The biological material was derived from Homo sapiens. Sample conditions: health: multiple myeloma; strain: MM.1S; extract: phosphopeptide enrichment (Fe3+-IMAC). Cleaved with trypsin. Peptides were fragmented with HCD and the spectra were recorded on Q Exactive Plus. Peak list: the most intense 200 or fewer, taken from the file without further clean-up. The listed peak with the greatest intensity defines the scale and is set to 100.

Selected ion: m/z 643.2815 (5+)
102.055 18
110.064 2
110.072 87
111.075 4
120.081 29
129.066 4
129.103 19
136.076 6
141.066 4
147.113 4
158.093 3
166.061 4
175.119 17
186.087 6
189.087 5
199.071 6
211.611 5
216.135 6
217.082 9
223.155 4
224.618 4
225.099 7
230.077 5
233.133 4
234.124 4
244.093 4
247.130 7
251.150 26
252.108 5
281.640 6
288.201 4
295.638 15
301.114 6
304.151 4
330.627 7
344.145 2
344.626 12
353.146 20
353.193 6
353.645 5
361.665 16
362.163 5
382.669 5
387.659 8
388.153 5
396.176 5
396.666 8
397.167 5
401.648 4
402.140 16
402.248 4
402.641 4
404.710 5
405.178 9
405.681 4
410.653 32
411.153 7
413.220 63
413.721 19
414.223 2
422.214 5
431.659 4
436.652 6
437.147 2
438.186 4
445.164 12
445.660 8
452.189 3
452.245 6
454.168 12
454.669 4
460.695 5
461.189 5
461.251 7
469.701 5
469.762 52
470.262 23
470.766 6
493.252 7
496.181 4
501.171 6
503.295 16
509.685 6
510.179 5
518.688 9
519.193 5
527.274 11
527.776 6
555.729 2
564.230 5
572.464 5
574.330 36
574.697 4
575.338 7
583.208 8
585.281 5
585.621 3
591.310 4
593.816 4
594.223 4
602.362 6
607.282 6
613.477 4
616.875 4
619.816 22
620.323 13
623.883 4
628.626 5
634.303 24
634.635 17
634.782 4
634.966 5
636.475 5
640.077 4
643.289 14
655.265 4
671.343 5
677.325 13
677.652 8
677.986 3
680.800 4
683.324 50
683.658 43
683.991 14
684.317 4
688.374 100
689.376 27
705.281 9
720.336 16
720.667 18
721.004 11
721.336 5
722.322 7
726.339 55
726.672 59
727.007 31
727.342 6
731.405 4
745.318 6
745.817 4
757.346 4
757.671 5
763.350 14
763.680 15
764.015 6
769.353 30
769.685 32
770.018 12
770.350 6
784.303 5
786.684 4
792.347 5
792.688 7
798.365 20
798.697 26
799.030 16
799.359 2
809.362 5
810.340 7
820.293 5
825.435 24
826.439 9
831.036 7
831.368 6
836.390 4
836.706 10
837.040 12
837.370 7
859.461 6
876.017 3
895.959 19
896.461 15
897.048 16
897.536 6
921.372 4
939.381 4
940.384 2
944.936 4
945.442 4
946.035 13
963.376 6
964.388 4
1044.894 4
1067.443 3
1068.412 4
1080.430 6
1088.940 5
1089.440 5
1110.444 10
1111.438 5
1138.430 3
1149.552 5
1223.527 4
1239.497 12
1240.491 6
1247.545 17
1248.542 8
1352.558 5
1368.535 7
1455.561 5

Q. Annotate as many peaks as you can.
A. 102.055 is imm(E); 110.072 is imm(H); 111.075 is imm(H) 13C; 120.081 is imm(F); 129.066 is int. GA; 158.093 is y1-NH3+; 175.119 is y1+; 186.087 is int. AN; 189.087 is int. SE-CO; 199.071 is int. SE-H2O; 211.611 is b4-H3PO4++; 216.135 is b2+; 217.082 is int. SE; 223.155 is int. LH-CO; 225.099 is int. SH; 230.077 is int. ND; 244.093 is int. GAD; 247.130 is b5-H3PO4++; 251.150 is int. LH; 252.108 is int. HN; 288.201 is y2+; 301.114 is int. AND; 304.151 is b6-H3PO4++; 344.626 is b6-NH3++; 353.193 is b3+; 361.665 is b7-H3PO4++; 362.163 is b7-H3PO4++ 13C; 401.648 is b7-H2O++; 402.140 is b7-NH3++; 402.248 is y3+; 402.641 is b7-NH3++ 13C; 404.710 is y7-NH3++; 405.178 is b8-H3PO4++; 405.681 is b8-H3PO4++ 13C; 410.653 is b7++; 411.153 is b7++ 13C; 413.220 is y7++; 413.721 is y7++ 13C; 414.223 is y7++ 13C2; 422.214 is b4-H3PO4+; 445.164 is b8-H2O++; 445.660 is b8-NH3++; 454.168 is b8++; 454.669 is b8++ 13C; 461.251 is y8-NH3++; 469.701 is b9-H3PO4++; 469.762 is y8++; 470.262 is y8++ 13C; 470.766 is y8++ 13C2; 493.252 is b5-H3PO4+; 503.295 is y4+; 509.685 is b9-H2O++; 510.179 is b9-NH3++; 518.688 is b9++; 519.193 is b9++ 13C; 527.274 is y9++; 527.776 is y9++ 13C; 574.330 is y5+; 574.697 is b10-NH3++; 575.338 is y5+ 13C; 583.208 is b10++; 585.281 is y16+++; 585.621 is y16+++ 13C; 591.310 is y11++; 619.816 is y12++; 620.323 is y12++ 13C; 634.303 is y17+++; 634.635 is y17+++ 13C; 634.966 is y17+++ 13C2; 671.343 is y6-NH3+; 677.325 is y13++; 683.324 is y18+++; 683.658 is y18+++ 13C; 683.991 is y18+++ 13C2; 688.374 is y6+; 689.376 is y6+ 13C; 722.322 is b7-H3PO4+; 726.339 is y19+++; 726.672 is y19+++ 13C; 727.007 is y19+++ 13C2; 727.342 is y19+++ 13C3; 769.353 is y20+++; 769.685 is y20+++ 13C; 770.018 is y20+++ 13C2; 770.350 is y20+++ 13C3; 798.365 is y21+++; 798.697 is y21+++ 13C; 799.030 is y21+++ 13C2; 799.359 is y21+++ 13C3; 809.362 is b8-H3PO4+; 820.293 is b7+; 825.435 is y7+; 826.439 is y7+ 13C; 836.706 is y22+++; 837.040 is y22+++ 13C; 837.370 is y22+++ 13C2; 1044.894 is b18++; 1067.443 is b10-H3PO4+; 1080.430 is b19++; 1088.940 is b20-H3PO4++; 1089.440 is b20-H3PO4++ 13C

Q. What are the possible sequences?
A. KSHS[Phospho]ANDSEEFFREDDGGADLHNATNLR (0.95)